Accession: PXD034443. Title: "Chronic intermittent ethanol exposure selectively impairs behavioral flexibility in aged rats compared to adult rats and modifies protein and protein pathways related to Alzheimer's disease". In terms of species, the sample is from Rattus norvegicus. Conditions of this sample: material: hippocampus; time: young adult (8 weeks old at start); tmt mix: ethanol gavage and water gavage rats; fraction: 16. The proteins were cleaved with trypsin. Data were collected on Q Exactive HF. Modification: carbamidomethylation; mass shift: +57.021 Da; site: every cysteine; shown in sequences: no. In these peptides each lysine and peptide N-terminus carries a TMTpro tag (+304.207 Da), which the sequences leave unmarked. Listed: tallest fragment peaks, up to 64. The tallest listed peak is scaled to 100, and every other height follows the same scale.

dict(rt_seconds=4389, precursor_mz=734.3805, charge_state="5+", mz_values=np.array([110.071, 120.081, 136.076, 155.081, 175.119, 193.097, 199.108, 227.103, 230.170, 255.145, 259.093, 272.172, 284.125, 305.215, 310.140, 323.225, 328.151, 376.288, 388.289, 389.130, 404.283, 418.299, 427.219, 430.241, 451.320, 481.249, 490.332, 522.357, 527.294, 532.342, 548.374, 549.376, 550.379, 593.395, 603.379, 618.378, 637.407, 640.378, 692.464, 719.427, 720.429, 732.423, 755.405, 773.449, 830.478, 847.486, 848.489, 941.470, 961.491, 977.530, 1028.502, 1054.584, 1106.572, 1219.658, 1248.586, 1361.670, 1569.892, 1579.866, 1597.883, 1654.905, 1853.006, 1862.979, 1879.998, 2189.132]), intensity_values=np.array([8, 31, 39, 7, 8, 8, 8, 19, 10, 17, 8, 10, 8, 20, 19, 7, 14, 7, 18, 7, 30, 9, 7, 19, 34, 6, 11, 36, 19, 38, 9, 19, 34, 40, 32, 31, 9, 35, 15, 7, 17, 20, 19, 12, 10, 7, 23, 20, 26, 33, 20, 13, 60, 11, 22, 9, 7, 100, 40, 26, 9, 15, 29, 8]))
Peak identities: y1 = 175.119; y2 = 272.172; y4 = 430.241; y5 = 527.294; y6 = 640.378; y7 = 755.405; y9 = 941.470; y10 = 1028.502; y12 = 1248.586; y13 = 1361.670; b1 = 404.283; b2 = 532.342; b3 = 603.379; b4 = 732.423; b6 = 961.491; b9 = 1597.883; b10 = 1654.905; y2-NH3 = 255.145; b9-H2O = 1579.866; b12-H2O = 1862.979; a1 = 376.288; a9 = 1569.892; internal GP = 155.081; internal PE-CO = 199.108; internal PE = 227.103; internal GPE = 284.125; internal PET-H2O = 310.140; internal PET = 328.151; internal SGED = 389.130; internal PETV = 427.219; internal GK = 490.332; immonium F = 120.081; immonium Y = 136.076; cleaved tag = 305.215
Peptide call: VQAENDFGKGPEPETVIGYSGEDLPSAPR, probability 99%
Molecular formula: C149[13C]14H253N37[15N]4O54
Monoisotopic mass: 3666.8663 Da
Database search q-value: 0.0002
Species: Rattus norvegicus
Likely interfering peptide: LAETQEEISAEVAAK, 3+, precursor 733.08. Ions: y1 = 451.320; y2 = 522.357; y3 = 593.395; b3 = 618.378; y4 = 692.464; b4 = 719.427; b5 = 847.486